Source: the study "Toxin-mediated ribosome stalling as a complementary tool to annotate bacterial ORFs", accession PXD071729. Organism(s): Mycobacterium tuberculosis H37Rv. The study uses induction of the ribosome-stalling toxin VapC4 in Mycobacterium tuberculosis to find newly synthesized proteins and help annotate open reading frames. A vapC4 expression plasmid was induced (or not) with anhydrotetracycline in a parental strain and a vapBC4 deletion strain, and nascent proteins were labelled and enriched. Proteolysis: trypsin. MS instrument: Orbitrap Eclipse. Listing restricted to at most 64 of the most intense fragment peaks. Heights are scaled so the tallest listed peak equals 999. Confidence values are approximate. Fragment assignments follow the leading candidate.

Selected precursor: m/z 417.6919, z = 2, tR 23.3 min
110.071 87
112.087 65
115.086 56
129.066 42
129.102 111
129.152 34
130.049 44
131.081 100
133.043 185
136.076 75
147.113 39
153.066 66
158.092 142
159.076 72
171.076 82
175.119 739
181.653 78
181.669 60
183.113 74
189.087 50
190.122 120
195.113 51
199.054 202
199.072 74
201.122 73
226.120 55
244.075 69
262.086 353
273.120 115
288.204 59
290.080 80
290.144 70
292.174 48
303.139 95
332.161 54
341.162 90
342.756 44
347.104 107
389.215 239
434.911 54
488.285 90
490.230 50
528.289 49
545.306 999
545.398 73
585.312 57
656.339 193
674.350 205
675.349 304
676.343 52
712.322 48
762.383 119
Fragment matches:
ion	m/z
imm(R-NH3)	112.087
a1	133.043
y1-NH3	158.092
y1	175.119
a2	262.086
y2-NH3	273.120
b2	290.080
y2	290.144
b3	347.104
y3	389.215
y4	488.285
y5	545.306
y6-H2O	656.339
y6	674.350
Proposed sequence: C(cam)EGVVDR
Probability: 0.99
PTMs: carbamidomethylation on C1
Molecular formula: C32H55N11O13S
Theoretical neutral mass: 833.3702 Da
Error: -1.1 ppm
Matched intensity: 55%
Bonds covered: 6 of 6
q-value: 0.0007
Protein's organism: Mycobacterium tuberculosis
Observed mass: 833.369 Da
Order not fixed by the main ion series: none